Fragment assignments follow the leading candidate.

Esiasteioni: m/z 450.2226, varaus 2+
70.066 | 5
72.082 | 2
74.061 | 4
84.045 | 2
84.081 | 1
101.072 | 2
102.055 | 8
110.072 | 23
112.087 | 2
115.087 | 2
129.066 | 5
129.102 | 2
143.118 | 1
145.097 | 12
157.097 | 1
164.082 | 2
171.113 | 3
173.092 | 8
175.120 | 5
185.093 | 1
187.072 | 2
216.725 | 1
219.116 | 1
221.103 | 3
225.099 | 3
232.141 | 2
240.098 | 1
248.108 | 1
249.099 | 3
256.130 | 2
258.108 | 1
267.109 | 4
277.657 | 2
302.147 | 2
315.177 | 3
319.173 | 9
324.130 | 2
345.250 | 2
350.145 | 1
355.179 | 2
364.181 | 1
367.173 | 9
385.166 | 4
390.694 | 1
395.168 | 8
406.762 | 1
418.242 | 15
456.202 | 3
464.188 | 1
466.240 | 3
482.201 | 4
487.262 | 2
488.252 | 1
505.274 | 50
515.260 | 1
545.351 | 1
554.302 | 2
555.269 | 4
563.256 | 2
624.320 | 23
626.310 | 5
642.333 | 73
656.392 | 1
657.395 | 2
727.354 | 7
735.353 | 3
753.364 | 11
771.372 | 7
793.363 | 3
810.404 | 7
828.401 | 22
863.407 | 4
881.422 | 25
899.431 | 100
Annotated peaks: 175.120 = y1, 232.141 = y2, 319.173 = y3, 418.242 = y4, 505.274 = y5, 642.333 = y6, 771.372 = y7, 828.401 = y8, 129.066 = b2, 258.108 = b3, 395.168 = b4, 482.201 = b5, 302.147 = y3-NH3, 487.262 = y5-H2O, 488.252 = y5-NH3, 624.320 = y6-H2O, 753.364 = y7-H2O, 240.098 = b3-H2O, 464.188 = b5-H2O, 563.256 = b6-H2O, 101.072 = a2, 367.173 = a4, 899.431 = prec, 187.072 = int GE, 225.099 = int HS, 249.099 = int EH-H2O, 267.109 = int EH, 324.130 = int GEH, 72.082 = imm(V), 84.045 = imm(E-H2O), 102.055 = imm(E), 110.072 = imm(H), 112.087 = imm(R-NH3)
Rank 1: AGEHSVSGR - confident, 99%
Molecular formula: C35H58N14O14; Precursor mass error: +5.5 ppm; Bond coverage: 8 of 8; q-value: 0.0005; Protein match: E3 ubiquitin-protein ligase UBR4 (UBR4, Q5T4S7); Residues: 2906-2914; Measured neutral mass: 898.431 Da

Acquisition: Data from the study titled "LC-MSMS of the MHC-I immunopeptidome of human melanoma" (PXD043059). Sample origin: Homo sapiens. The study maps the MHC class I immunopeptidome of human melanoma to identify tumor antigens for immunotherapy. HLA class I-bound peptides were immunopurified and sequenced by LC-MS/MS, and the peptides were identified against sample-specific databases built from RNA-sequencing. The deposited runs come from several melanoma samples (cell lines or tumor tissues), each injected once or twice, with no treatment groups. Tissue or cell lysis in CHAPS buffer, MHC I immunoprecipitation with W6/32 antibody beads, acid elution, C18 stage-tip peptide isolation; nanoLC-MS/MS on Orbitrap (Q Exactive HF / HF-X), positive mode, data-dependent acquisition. Conditions of this sample: extract: MHC class I immunoprecipitated peptides. The spectra come from peptides that were not subjected to protease digestion.